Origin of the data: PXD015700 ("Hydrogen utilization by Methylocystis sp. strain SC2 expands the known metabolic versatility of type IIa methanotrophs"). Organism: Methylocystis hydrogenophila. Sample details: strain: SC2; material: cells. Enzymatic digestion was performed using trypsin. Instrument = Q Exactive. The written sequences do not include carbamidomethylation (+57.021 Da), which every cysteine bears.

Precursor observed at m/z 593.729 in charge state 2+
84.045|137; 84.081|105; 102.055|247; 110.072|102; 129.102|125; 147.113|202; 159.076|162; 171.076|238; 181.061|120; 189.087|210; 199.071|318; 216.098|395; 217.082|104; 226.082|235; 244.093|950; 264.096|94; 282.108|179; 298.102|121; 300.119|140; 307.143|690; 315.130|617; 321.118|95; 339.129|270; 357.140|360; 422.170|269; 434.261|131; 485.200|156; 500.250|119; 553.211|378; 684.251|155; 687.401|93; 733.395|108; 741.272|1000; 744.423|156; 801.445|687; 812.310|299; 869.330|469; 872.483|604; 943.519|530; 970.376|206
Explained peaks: y6 741.272, y2 307.143, y8 869.330, y4 553.211, b4-18 357.140, b2-18 199.071, y7 812.310, y3 422.170, a1 102.055, a2 189.087, y9 970.376, y1 147.113, TG internal 159.076, b6-18 485.200, y5 684.251, b3-18 300.119, imm. E-18 84.045, y1-18 129.102, imm. K-17 84.081, b2 217.082
ID: ESTGAGMMDCK (prob. 99%)
Molecular formula: C44H75N13O19S3 | Monoisotopic mass: 1185.4464 Da | Bonds covered: 9 of 10 | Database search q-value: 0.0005 | Observed mass: 1185.443 Da | Residues whose order the peaks leave open: E1-S2